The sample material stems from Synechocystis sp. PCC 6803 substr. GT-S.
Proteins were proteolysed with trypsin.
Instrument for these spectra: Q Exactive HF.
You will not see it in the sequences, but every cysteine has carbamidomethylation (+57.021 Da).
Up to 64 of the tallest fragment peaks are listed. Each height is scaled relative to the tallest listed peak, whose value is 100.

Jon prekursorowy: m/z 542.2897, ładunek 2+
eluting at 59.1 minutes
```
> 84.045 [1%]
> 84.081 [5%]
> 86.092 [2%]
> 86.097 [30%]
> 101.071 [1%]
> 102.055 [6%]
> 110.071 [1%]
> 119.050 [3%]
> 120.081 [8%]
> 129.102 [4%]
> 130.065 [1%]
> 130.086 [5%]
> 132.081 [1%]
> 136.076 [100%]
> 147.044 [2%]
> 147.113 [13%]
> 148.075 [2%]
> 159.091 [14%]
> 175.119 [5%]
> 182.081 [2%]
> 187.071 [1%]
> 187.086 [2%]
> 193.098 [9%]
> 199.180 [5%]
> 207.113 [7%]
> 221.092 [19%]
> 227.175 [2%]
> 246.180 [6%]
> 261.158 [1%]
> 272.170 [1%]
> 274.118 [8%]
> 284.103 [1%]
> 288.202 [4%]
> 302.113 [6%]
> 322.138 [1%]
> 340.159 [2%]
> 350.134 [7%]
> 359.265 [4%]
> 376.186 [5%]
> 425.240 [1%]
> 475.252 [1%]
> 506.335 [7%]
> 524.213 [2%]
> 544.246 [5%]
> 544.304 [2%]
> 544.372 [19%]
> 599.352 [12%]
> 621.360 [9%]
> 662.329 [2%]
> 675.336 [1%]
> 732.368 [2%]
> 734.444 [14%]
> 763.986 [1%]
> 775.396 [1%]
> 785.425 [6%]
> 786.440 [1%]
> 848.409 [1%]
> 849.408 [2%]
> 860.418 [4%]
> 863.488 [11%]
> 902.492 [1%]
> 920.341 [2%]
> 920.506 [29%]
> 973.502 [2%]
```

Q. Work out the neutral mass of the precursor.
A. Result 1082.565 Da; calc: (m/z − 1.00728) × 2.

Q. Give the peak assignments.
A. {"y1": 147.113, "y2": 246.180, "y3": 359.265, "y4": 506.335, "y5": 621.360, "y6": 734.444, "y7": 863.488, "y8": 920.506, "b2": 221.092, "b3": 350.134, "y1-H2O": 129.102, "y1-NH3": 130.086, "y8-H2O": 902.492, "a2": 193.098, "a3": 322.138, "internal GE": 187.071, "internal FL": 261.158, "internal IDF": 376.186, "internal DFLV": 475.252, "imm E-H2O": 84.045, "imm K-NH3": 84.081, "imm L/I": 86.097, "imm E": 102.055, "imm F": 120.081, "imm Y": 136.076}

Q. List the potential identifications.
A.
1. YGEIDFLVK | secure

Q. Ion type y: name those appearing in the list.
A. y1, y2, y3, y4, y5, y6, y7 and y8.

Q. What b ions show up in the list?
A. b2 and b3.